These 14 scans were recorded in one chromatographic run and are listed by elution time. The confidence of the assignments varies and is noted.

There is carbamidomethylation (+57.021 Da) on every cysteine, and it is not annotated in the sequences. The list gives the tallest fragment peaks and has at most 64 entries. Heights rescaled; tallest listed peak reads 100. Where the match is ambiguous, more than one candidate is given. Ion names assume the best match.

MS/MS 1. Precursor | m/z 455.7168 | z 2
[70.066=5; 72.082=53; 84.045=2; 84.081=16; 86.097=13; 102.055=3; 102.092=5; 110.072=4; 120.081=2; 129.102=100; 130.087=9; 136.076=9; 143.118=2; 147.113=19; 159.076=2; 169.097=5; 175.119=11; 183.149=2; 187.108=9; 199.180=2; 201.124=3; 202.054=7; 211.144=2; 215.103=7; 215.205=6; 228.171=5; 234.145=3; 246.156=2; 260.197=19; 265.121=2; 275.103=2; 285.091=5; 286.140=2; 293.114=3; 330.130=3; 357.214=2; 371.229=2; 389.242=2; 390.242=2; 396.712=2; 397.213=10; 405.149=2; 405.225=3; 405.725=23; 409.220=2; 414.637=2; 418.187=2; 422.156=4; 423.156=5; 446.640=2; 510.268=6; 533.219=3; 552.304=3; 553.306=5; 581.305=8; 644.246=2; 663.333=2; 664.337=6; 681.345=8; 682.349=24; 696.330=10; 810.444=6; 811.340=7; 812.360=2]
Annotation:
y1 175.12
y2 246.16
y3 409.22
y4 510.27
y5 581.31
y6 696.33
b2 215.10
b3 330.13
a2 187.11
immonium V 72.08
immonium Y 136.08
Peptide: VDDATYAR (0.99)
PTMs: none
Chemical formula: C38H59N11O15
Further peaks fit a co-eluting peptide: VKEYELK, charge 2, m/z 454.76; its peaks: y1 147.11, b2 228.17, y2 260.20, b3 357.21, y3 389.24, y4 552.30, y5 681.35

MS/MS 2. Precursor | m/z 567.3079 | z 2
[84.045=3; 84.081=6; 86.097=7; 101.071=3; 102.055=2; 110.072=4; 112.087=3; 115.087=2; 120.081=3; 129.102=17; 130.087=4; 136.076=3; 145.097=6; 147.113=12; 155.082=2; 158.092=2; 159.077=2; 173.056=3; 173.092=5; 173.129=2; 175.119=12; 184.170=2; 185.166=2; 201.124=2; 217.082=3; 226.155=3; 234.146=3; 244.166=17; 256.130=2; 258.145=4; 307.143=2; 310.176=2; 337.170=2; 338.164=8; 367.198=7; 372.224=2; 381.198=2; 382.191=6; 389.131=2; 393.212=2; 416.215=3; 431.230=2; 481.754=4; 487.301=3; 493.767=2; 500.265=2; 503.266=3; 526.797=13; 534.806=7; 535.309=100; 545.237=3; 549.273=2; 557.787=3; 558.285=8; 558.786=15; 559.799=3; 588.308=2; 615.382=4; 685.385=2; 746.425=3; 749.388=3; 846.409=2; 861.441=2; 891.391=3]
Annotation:
y1 175.12
y4 487.30
b7 846.41
y1-NH3 158.09
b4-H2O 500.27
prec-CH4SO++ 535.31
prec-NH3++ 558.79
immonium E-H2O 84.05
immonium L/I 86.10
immonium Q 101.07
immonium E 102.06
immonium R-NH3 112.09
Peptide: RLM(ox)TEAQIR (0.90)
PTMs: oxidation on M3
Chemical formula: C46H84N16O15S
Further peaks fit a co-eluting peptide: GDTDMGSKVPK, charge 2, m/z 567.78; its peaks: y1 147.11, b2 173.06, y2 244.17, b4 389.13, y6 615.38, y7 746.43, b9 891.39

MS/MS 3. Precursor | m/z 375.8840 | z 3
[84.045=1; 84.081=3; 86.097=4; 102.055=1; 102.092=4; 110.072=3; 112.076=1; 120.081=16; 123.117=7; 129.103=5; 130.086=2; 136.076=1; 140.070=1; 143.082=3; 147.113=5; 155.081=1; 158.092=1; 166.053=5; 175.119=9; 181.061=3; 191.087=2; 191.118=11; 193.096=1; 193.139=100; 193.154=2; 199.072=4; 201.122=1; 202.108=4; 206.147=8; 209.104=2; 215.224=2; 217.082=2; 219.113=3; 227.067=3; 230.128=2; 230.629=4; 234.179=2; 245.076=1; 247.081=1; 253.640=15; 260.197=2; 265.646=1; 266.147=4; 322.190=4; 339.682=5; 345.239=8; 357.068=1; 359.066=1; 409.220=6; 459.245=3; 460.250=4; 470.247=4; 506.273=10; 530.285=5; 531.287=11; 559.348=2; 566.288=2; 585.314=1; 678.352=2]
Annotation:
y1 147.11
y2 260.20
y5 559.35
b6 470.25
y1-H2O 129.10
y1-NH3 130.09
immonium E-H2O 84.05
immonium K-NH3 84.08
immonium L/I 86.10
immonium E 102.06
Peptide: ARGGAGPAVELK (0.90)
PTMs: none
Chemical formula: C48H84N16O15

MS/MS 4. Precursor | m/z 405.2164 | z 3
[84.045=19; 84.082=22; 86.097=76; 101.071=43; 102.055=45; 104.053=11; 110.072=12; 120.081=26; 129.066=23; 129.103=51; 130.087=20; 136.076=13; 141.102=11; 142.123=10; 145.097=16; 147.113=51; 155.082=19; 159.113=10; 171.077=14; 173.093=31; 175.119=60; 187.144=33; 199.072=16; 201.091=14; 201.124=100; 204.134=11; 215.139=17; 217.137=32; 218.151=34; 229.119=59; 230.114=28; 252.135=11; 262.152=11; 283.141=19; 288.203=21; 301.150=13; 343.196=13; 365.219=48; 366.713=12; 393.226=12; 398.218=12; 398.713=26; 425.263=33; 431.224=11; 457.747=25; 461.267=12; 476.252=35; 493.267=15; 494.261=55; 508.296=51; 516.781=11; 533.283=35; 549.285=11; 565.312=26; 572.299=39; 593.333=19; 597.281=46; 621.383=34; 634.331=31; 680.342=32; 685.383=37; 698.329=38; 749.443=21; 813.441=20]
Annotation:
y1 175.12
y2 288.20
y3 425.26
y4 572.30
y5 685.38
y5++ 343.20
y6 813.44
y7++ 457.75
y8++ 493.27
b2 229.12
y4-CH4SO 508.30
y5-CH4SO 621.38
y6-CH4SO 749.44
y6-NH3++ 398.71
y8-CH4SO++ 461.27
a2 201.12
int ATQ-H2O 283.14
int ATQ 301.15
immonium E-H2O 84.05
immonium L/I 86.10
immonium Q 101.07
immonium E 102.06
immonium M 104.05
immonium H 110.07
Peptide: VEATQIM(ox)HIR (0.99)
PTMs: oxidation on M7
Chemical formula: C51H88N16O16S

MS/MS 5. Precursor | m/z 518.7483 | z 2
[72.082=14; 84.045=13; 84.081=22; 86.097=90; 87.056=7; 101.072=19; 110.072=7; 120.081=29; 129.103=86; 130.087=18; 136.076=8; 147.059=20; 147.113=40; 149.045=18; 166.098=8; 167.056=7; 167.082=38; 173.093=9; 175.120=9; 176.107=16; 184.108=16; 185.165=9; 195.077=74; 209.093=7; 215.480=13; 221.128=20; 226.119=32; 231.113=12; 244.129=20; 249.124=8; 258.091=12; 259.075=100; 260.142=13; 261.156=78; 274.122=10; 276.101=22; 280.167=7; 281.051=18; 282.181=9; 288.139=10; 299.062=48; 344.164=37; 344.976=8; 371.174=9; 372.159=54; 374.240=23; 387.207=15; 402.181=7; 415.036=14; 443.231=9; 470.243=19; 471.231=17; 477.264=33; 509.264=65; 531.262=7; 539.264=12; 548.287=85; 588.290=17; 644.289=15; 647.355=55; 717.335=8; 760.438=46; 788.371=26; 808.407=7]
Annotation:
y1 175.12
y4 531.26
y5 588.29
y6 717.34
y7 788.37
b2 249.12
b2-H2O 231.11
a2 221.13
immonium V 72.08
immonium E-H2O 84.05
immonium F 120.08
Peptide: FTAEGVCPR (0.90)
PTMs: only the fixed ones
Chemical formula: C44H69N13O14S

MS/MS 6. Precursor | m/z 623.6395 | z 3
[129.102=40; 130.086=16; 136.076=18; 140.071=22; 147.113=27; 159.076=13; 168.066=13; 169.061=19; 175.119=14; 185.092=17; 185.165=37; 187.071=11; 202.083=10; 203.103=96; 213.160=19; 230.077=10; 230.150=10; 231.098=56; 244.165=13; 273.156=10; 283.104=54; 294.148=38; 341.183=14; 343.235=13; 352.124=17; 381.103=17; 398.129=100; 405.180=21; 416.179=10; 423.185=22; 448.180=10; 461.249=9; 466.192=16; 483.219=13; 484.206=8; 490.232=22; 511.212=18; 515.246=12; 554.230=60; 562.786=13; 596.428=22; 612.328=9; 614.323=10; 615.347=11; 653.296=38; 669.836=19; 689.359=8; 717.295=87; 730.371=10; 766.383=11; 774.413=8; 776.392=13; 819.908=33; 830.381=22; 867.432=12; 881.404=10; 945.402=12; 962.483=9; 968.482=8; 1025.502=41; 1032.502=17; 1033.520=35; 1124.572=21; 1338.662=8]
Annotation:
y1 147.11
y3 343.24
y6 615.35
y7 730.37
y8 867.43
y9 968.48
y10 1025.50
y11 1124.57
y11++ 562.79
y12++ 612.33
y13 1338.66
y13++ 669.84
y16++ 776.39
y17++ 819.91
b2 231.10
y1-H2O 129.10
y1-NH3 130.09
a2 203.10
int SGG 202.08
Peptide: TESGGVDVVGTHDASNPVK (0.99)
PTMs: none
Chemical formula: C77H125N23O31

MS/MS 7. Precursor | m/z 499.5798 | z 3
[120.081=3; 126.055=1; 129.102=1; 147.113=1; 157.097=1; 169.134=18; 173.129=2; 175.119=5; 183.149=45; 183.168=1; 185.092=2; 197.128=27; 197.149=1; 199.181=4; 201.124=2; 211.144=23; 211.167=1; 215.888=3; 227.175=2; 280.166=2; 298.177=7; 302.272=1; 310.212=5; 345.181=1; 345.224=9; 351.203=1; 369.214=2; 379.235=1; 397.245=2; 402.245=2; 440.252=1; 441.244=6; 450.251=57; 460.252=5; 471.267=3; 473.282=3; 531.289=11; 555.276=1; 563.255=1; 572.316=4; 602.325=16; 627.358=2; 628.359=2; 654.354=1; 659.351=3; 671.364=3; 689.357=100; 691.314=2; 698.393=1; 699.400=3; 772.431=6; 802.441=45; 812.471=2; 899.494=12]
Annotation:
y1 175.12
y3 345.22
y4 402.25
y5 473.28
y6 602.33
y7 659.35
b4 563.26
b5 691.31
immonium F 120.08
Peptide: QRYDQFGEAGIGR (0.90)
PTMs: none
Chemical formula: C64H97N21O21
Further peaks fit a co-eluting peptide: VPISAADVAR, charge 2, m/z 499.78; its peaks: b2 197.13, b3 310.21, b4 397.25, y4 460.25, y5 531.29, y7 689.36, y8 802.44, y9 899.49

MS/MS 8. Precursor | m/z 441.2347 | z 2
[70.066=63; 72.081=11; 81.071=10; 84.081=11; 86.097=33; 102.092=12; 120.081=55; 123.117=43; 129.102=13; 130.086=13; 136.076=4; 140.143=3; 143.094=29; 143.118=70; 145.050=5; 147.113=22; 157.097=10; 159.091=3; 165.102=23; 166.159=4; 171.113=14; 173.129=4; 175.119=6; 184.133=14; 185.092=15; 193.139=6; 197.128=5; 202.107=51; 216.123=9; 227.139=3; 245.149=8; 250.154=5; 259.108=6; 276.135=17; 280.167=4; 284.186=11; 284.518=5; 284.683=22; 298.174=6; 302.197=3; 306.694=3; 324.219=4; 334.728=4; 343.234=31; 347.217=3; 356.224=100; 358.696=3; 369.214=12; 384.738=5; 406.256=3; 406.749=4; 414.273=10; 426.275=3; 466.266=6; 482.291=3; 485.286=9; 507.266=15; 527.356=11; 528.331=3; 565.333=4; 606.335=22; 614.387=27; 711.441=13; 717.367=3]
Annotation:
y1 175.12
y5 507.27
y6 606.34
b2 276.14
y7-NH3 717.37
b2-NH3 259.11
immonium V 72.08
immonium F 120.08
Peptide: FQVGAFGR (0.90)
PTMs: none
Chemical formula: C41H60N12O10

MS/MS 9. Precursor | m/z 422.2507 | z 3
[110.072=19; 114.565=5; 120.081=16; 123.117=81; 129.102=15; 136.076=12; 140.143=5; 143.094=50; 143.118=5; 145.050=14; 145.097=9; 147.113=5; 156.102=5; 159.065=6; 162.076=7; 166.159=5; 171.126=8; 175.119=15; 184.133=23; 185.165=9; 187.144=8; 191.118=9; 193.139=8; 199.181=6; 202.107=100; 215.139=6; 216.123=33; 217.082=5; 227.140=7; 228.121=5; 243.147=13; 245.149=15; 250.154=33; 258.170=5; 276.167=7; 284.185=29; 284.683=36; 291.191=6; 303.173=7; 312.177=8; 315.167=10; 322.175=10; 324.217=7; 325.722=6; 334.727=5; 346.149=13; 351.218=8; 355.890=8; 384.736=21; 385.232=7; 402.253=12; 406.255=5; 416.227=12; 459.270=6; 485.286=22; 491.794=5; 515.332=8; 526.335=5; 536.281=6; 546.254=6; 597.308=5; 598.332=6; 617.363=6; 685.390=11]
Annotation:
y1 175.12
y2 303.17
y3 402.25
y4 515.33
y4++ 258.17
b5 536.28
y7-NH3++ 406.26
immonium H 110.07
Peptide: LDHAVLTLVQR (0.90)
PTMs: none
Chemical formula: C56H97N17O16

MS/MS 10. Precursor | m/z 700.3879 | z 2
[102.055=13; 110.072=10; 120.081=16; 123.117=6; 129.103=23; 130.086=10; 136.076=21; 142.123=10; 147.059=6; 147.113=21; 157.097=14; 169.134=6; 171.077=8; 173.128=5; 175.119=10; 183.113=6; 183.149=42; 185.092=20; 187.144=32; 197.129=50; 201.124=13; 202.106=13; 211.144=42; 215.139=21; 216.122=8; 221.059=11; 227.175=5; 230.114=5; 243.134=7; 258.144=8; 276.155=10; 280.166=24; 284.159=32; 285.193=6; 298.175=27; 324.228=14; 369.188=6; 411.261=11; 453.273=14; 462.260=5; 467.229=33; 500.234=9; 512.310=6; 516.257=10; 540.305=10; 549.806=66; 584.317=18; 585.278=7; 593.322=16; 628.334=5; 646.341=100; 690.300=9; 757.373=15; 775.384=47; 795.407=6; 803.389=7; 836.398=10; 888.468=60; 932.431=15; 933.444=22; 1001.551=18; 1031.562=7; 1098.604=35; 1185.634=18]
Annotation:
y1 147.11
y2 276.16
y4 462.26
y6 646.34
y7 775.38
y8 888.47
y9 1001.55
y10 1098.60
y10++ 549.81
y11 1185.63
y11++ 593.32
b2 215.14
b5 512.31
y1-H2O 129.10
y1-NH3 130.09
y2-H2O 258.14
y6-H2O 628.33
y7-H2O 757.37
y11-H2O++ 584.32
b2-H2O 197.13
b3-H2O 284.16
a2 187.14
int SP-CO 157.10
int PL-CO 183.15
int SP 185.09
int PL 211.14
int LL 227.18
int LE 243.13
int SPL-H2O 280.17
int SPL 298.18
int PLL 324.23
int SPLL 411.26
int PLLE 453.27
int PSSVE 500.23
immonium E 102.06
Peptide: LTSPLLEPSSVEK (0.99)
PTMs: none
Chemical formula: C62H106N14O22

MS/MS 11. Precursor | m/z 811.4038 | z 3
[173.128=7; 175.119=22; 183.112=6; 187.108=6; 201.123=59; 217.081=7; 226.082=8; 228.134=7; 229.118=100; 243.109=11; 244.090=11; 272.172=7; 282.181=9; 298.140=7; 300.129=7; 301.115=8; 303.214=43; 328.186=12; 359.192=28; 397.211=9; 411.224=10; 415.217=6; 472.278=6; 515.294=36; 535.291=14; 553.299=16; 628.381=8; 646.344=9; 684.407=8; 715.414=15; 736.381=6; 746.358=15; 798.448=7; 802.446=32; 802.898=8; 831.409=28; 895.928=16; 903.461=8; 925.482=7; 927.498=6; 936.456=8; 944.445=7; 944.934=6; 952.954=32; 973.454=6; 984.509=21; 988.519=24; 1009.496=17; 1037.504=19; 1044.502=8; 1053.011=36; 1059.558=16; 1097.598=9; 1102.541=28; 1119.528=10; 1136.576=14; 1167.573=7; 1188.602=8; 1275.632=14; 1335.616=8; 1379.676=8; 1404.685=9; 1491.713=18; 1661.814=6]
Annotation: none made
Peptide: unassigned

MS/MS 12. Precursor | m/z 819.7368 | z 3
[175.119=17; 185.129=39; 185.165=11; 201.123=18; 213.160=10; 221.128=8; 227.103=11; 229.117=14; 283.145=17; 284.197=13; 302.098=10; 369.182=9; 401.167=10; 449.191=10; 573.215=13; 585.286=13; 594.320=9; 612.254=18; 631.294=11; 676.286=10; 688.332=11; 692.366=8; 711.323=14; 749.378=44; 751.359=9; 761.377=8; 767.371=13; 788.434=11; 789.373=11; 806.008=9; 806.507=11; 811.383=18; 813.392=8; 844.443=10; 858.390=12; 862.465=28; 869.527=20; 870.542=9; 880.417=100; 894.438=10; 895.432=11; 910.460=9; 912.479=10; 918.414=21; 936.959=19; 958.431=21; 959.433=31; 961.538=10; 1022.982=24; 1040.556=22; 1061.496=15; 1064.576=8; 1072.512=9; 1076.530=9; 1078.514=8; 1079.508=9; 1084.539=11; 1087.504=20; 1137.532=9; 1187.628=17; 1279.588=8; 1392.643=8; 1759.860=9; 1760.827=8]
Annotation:
y5 688.33
y6 844.44
y8 1040.56
y9 1187.63
y9++ 594.32
y13++ 767.37
y15++ 880.42
y16++ 936.96
y18++ 1022.98
y19++ 1087.50
b2 185.13
b3 284.20
b6 585.29
y19-H2O++ 1078.51
b12-H2O 1137.53
int EGD 302.10
int VEGD 401.17
int PESSGD 573.22
Peptide: LAVEGDLPESSGDFPVRPEWEK (0.90)
PTMs: none
Chemical formula: C110H165N27O37

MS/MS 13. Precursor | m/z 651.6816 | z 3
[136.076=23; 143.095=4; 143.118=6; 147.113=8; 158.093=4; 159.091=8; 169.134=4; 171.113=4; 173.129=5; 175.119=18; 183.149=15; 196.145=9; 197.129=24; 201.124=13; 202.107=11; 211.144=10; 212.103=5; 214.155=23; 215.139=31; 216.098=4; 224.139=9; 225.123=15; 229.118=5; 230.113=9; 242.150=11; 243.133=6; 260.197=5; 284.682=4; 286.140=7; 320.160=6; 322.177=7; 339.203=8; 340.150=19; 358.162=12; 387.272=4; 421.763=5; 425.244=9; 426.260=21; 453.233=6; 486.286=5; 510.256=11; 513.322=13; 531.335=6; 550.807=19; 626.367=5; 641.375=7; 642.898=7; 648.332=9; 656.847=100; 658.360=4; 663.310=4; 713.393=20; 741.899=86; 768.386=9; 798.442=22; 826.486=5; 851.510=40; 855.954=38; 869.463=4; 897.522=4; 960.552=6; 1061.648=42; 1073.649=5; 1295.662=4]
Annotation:
y1 175.12
y3 387.27
y7++ 421.76
y8++ 486.29
y9++ 550.81
y11++ 656.85
y12++ 713.39
y13++ 741.90
y14++ 798.44
y15++ 855.95
b2 243.13
b3 358.16
y1-NH3 158.09
y11-NH3 1295.66
y11-NH3++ 648.33
b2-H2O 225.12
b3-H2O 340.15
b4-H2O 453.23
b5-H2O 510.26
a2 215.14
int IG-CO 143.12
int IG 171.11
int IP-CO 183.15
int LD-CO 201.12
int IP 211.14
int LD 229.12
int DIG 286.14
Peptide: ELDIGIPDEEGRLEVLR (0.99)
PTMs: none
Chemical formula: C84H141N23O30

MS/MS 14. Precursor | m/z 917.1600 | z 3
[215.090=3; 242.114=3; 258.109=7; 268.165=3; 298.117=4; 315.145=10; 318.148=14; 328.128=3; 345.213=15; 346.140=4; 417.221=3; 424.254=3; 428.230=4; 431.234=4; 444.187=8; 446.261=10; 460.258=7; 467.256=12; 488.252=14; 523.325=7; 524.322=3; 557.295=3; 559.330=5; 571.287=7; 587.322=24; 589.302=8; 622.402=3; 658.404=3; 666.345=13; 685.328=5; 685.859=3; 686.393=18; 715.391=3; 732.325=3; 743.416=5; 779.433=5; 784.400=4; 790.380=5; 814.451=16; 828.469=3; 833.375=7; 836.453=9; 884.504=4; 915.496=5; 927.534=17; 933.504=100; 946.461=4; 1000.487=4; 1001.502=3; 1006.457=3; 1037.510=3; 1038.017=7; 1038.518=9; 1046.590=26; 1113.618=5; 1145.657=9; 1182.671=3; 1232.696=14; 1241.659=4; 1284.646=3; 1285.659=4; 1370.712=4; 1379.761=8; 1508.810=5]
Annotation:
y3 345.21
y4 446.26
y6 666.35
y7 779.43
y8 836.45
y9 933.50
y9++ 467.26
y10 1046.59
y11 1145.66
y12 1232.70
y13 1379.76
y14 1508.81
b3 318.15
b4 431.23
b5 488.25
b6 587.32
b7 686.39
b8 743.42
b9 814.45
b10 927.53
b11 1113.62
b13 1370.71
y9-H2O 915.50
b5-CH4SO 424.25
b6-CH4SO 523.33
a5 460.26
a6 559.33
int QE 258.11
int LPG 268.17
int WQ 315.15
int IWQ 428.23
int WQE 444.19
int PGLGYT 589.30
Peptide: VAM(ox)LGVVGAIWQEFSVLPGLGYTPTK (0.99)
PTMs: oxidation on M3
Chemical formula: C129H201N29O35S

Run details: Sample origin: Ectocarpus siliculosus. The peptides result from digestion with trypsin. Mass spectrometer Q Exactive HF-X, fragmentation HCD.